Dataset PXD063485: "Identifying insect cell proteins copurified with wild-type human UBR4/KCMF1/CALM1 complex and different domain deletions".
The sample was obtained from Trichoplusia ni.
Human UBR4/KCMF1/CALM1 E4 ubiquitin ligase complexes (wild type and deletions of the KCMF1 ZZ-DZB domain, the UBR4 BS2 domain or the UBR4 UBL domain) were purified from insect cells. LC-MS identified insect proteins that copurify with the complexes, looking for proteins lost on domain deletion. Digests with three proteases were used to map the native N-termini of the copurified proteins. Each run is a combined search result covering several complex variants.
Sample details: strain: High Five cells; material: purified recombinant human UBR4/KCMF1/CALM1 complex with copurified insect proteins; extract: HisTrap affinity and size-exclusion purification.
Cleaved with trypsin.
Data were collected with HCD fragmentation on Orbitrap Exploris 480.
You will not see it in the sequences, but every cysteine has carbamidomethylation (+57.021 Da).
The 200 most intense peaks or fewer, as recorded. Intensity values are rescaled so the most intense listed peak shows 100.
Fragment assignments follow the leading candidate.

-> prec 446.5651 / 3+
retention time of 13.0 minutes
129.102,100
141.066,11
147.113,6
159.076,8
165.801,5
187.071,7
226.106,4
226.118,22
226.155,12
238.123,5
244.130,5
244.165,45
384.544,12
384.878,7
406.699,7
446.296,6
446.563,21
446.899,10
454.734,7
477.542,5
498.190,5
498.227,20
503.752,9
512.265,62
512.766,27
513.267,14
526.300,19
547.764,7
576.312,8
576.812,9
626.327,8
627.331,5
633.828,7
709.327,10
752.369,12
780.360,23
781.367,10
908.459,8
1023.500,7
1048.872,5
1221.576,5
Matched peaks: 147.113 y1; 244.165 y2; 526.300 y5; 512.265 y9^2; 576.312 y10^2; 384.544 y10^3; 633.828 y11^2; 187.071 b2; 406.699 b7^2; 547.764 b10^2; 129.102 y1-H2O; 226.155 y2-H2O; 908.459 y8-H2O; 454.734 y8-H2O^2; 503.752 y9-NH3^2; 159.076 a2; 446.563 p^3; 244.130 internal DK; 709.327 internal PERDPN; 384.878 y10^3 M+1; 446.899 p^3 M+1; 512.766 y9^2 M+1; 513.267 y9^2 M+2; 576.812 y10^2 M+1
Leading candidate: ADKPERDPNAPK - high, 99%
PTMs: none
Theoretical neutral mass: 1336.6735 Da
Precursor mass error: -0.0 ppm
Intensity explained: 73%
Bonds covered: 6 of 11
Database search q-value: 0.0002
From protein: HMG1/2-like protein (LOC113494705, A0A7E5VKV3)
Observed mass: 1336.673 Da
Order not fixed by the main ion series: P4-D7, P8-A10